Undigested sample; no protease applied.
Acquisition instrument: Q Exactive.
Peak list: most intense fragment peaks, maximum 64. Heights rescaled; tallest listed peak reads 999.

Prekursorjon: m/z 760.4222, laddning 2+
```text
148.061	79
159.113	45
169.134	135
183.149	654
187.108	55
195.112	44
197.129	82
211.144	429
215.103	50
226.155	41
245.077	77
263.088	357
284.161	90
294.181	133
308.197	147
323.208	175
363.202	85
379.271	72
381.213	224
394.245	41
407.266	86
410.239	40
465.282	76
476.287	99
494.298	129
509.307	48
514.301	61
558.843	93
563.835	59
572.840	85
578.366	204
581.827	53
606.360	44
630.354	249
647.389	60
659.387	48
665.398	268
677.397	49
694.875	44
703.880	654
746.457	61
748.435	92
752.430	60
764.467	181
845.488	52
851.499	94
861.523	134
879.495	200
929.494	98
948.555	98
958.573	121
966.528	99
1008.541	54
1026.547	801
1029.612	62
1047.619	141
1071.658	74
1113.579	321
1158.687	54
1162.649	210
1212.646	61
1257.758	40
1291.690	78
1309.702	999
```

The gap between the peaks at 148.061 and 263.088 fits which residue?
Delta = 115.027; match: aspartate (D) (residue mass 115.027).

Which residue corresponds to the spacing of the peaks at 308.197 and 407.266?
Between the peaks lies a gap of 99.069, matching valine (V), for which the residue mass is 99.068.

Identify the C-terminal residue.
Glutamate, i.e. E.

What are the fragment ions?
148.061 y_1
159.113 internal VS-28
169.134 internal PV-28
183.149 a_2
187.108 internal VS
195.112 internal PP
197.129 internal PV
211.144 b_2
215.103 internal VD
226.155 internal PK
245.077 y_2-18
263.088 y_2
284.161 internal PVS
294.181 internal PPV
308.197 b_3
323.208 internal PPK
379.271 a_4
381.213 internal PPVS
394.245 internal PPKA
407.266 b_4
410.239 internal SPPK
465.282 internal PPKAA
476.287 b_5-18
494.298 b_5
578.366 internal PPKAAL
606.360 internal PVSPPK
694.875 y_14-18^2+
703.880 y_14^2+
929.494 y_9
958.573 b_10
1008.541 y_10-18
1026.547 y_10
1071.658 b_11
1113.579 y_11
1158.687 b_12
1212.646 y_12
1257.758 b_13
1291.690 y_13-18
1309.702 y_13

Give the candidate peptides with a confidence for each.
LPPVSPPKAALSVDE (0.99)

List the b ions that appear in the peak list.
b2, b3, b4, b5, b10, b11, b12 and b13.

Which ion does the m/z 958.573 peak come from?
That peak, m/z 958.573, is b_10: the first 10 residues (LPPVSPPKAA), charge 1+.

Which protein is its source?
Eukaryotic translation initiation factor 4 gamma 1 (Eif4g1, Q6NZJ6, Mus musculus), residues 1227 to 1241.